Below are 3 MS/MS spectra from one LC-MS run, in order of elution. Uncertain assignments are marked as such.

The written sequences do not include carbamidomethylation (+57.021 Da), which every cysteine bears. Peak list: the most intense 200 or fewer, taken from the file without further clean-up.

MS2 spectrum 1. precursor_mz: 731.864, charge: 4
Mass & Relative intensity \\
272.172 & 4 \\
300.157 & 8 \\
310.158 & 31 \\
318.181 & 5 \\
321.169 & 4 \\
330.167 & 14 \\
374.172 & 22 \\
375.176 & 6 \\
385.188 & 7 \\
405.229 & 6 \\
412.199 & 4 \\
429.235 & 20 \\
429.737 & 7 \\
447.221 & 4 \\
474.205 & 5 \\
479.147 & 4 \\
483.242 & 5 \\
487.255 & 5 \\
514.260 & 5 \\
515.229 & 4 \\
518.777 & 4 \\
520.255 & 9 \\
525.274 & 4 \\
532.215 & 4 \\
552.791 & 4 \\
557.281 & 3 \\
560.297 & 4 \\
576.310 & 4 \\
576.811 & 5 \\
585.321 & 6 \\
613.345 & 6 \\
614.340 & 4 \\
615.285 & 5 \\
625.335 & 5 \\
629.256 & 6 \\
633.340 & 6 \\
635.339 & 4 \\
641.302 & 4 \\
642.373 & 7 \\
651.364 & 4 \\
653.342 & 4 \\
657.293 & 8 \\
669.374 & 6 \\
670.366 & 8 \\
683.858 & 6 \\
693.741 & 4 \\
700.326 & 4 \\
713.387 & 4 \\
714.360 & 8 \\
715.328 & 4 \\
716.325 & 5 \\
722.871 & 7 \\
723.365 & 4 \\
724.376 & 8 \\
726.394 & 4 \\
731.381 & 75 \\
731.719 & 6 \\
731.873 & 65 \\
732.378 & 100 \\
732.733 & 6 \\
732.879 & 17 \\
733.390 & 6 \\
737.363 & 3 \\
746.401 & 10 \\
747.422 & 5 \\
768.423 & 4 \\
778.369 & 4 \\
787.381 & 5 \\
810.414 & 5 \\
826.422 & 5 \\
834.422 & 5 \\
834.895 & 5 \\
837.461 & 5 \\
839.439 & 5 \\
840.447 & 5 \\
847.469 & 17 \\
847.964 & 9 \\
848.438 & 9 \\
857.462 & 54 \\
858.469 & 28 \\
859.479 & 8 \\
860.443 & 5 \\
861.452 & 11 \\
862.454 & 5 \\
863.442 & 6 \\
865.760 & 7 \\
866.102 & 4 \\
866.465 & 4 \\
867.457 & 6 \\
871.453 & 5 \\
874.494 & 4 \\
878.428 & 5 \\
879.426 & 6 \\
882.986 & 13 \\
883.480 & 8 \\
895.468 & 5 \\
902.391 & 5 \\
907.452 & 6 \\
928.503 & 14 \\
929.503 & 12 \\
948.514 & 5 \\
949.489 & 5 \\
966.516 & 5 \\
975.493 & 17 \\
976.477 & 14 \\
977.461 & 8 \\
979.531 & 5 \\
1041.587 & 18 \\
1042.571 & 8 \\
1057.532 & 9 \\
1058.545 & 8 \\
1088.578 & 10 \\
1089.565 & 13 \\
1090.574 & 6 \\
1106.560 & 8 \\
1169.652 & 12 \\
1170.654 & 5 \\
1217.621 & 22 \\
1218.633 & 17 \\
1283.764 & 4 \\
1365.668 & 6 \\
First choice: SELPGMVEDAMAGK[+226.0776]IQLAPFVTHTR, 40%
Interpreted peaks: 613.35 y5; 857.46 y7; 429.24 y7^2; 928.50 y8; 1041.59 y9; 1169.65 y10; 585.32 y10^2; 847.47 y13^2; 882.99 y14^2; 948.51 y15^2; 865.76 y22^3; 330.17 b3; 615.29 b6; 714.36 b7; 878.43 b15^2; 839.44 y7-H2O; 840.45 y7-NH3; 576.31 y10-H2O^2; 576.81 y10-NH3^2; 975.49 y16-NH3^2; 731.87 p^4; 483.24 int. AGK[+226.0776]; 653.34 int. GK[+226.0776]IQ; 429.74 y7^2 M+1; 847.96 y13^2 M+1; 858.47 y7 M+1; 859.48 y7 M+2; 866.10 y22^3 M+1; 883.48 y14^2 M+1; 929.50 y8 M+1; 1170.65 y10 M+1

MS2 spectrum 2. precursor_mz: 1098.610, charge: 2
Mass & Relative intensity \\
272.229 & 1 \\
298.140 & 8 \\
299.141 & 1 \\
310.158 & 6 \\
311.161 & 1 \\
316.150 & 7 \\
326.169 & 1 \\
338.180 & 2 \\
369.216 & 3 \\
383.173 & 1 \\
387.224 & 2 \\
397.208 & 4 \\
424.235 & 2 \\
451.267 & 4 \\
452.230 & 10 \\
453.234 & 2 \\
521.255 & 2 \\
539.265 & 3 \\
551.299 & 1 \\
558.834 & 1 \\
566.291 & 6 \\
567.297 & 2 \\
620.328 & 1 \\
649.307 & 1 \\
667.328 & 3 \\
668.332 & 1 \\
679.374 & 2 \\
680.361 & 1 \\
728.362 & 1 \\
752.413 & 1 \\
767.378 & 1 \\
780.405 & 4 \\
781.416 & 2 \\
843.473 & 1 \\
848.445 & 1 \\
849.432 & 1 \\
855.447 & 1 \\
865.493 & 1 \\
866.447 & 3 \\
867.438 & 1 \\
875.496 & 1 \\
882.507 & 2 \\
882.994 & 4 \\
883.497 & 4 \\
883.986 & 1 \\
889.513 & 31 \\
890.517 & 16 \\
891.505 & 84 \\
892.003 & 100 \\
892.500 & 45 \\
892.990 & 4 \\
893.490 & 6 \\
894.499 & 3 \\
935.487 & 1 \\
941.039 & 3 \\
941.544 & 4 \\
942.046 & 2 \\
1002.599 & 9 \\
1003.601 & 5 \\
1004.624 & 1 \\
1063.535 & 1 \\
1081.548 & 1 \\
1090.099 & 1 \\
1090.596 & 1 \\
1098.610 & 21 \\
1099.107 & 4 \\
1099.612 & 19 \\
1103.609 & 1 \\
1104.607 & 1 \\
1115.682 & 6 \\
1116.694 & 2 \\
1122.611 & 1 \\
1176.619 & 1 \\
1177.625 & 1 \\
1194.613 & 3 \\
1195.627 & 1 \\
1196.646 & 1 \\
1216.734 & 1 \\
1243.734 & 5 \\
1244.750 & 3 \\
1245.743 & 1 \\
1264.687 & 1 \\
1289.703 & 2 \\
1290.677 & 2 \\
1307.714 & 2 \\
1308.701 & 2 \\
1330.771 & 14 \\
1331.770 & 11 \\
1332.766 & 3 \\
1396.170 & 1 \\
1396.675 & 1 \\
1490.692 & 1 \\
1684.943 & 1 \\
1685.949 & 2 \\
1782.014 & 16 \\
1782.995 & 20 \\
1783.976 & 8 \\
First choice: IDSVPK[+226.0776]SQLLPLIDLYR, 90%
Residues whose order the peaks leave open: I1-S3, P11-L12, Y16-R17
Interpreted peaks: 338.18 y2; 451.27 y3; 566.29 y4; 679.37 y5; 889.51 y7; 1002.60 y8; 1115.68 y9; 1243.73 y10; 1330.77 y11; 1684.94 y12; 1782.01 y13; 891.51 y13^2; 941.04 y14^2; 316.15 b3; 866.45 b6; 1081.55 b8; 1194.61 b9; 1307.71 b10; 882.51 y13-H2O^2; 882.99 y13-NH3^2; 298.14 b3-H2O; 397.21 b4-H2O; 848.45 b6-H2O; 849.43 b6-NH3; 1063.54 b8-H2O; 1176.62 b9-H2O; 1289.70 b10-H2O; 1290.68 b10-NH3; 1090.10 p-NH3^2; 1098.61 p^2; 424.24 int. PK[+226.0776]-CO; 452.23 int. PK[+226.0776]; 521.26 int. PK[+226.0776]S-H2O; 539.27 int. PK[+226.0776]S; 551.30 int. VPK[+226.0776]; 667.33 int. PK[+226.0776]SQ; 780.41 int. PK[+226.0776]SQL; 893.49 int. PK[+226.0776]SQLL; 299.14 b3-H2O M+1; 453.23 int. PK[+226.0776] M+1; 567.30 y4 M+1; 668.33 int. PK[+226.0776]SQ M+1; 883.50 y13-NH3^2 M+1; 890.52 y7 M+1; 892.00 y13^2 M+1; 892.50 y13^2 M+2; 894.50 int. PK[+226.0776]SQLL M+1; 941.54 y14^2 M+1; 942.05 y14^2 M+2; 1003.60 y8 M+1; 1090.60 p-NH3^2 M+1; 1099.11 p^2 M+1; 1116.69 y9 M+1; 1177.63 b9-H2O M+1; 1195.63 b9 M+1; 1331.77 y11 M+1; 1332.77 y11 M+2; 1685.95 y12 M+1

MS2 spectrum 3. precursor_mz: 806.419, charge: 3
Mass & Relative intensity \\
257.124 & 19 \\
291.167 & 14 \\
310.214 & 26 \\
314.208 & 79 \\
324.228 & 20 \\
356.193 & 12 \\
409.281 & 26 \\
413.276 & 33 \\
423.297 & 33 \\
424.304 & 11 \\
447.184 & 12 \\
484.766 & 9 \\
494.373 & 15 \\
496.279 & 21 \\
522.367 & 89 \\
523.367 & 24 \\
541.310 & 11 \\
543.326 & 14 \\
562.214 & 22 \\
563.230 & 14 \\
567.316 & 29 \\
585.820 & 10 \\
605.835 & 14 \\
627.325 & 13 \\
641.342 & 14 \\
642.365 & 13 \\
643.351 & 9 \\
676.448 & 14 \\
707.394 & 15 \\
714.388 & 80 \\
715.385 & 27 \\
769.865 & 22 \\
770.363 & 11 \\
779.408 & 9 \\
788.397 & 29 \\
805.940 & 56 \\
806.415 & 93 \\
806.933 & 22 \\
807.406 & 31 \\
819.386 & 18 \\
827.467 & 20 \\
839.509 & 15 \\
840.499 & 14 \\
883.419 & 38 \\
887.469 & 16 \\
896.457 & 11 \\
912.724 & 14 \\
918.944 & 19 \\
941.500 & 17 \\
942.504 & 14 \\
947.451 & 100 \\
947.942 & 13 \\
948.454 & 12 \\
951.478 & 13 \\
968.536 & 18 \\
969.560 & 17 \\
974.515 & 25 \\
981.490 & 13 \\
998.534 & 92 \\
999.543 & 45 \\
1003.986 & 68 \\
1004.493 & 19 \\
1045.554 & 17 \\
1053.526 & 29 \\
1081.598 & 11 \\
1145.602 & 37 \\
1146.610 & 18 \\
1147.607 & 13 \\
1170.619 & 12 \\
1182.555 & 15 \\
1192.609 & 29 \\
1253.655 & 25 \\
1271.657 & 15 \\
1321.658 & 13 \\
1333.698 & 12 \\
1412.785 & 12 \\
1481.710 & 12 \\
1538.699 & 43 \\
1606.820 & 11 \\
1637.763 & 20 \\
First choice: LPIVVPGYEDSTFGNIFASYVK at M+1, 99%
Residues whose order the peaks leave open: L1-I3, P6-G7, S19-K22
Interpreted peaks: 496.28 y4; 567.32 y5; 714.39 y6; 827.47 y7; 941.50 y8; 998.53 y9; 1145.60 y10; 1333.70 y12; 324.23 b3; 423.30 b4; 522.37 b5; 676.45 b7; 839.51 b8; 968.54 b9; 1170.62 b11; 1271.66 b12; 981.49 y9-NH3; 1253.66 b12-H2O; 494.37 a5; 310.21 int. PIV; 409.28 int. PIVV; 562.21 int. PGYED; 424.30 b4 M+1; 523.37 b5 M+1; 715.39 y6 M+1; 942.50 y8 M+1; 999.54 y9 M+1; 1146.61 y10 M+1; 1147.61 y10 M+2

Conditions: Sample: Myxococcus xanthus. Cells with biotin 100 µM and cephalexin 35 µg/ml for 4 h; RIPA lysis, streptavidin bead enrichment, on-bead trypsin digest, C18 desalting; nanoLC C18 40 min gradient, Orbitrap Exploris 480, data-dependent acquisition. Sample conditions: material: cells; treatment: biotin 100 µM and cephalexin 35 µg/ml; time: 4 h; medium: 1% CTT liquid medium; extract: streptavidin enrichment of biotinylated proteins, on-bead tryptic digest. The proteins underwent trypsin digestion. Instrument: Orbitrap Exploris 480, HCD.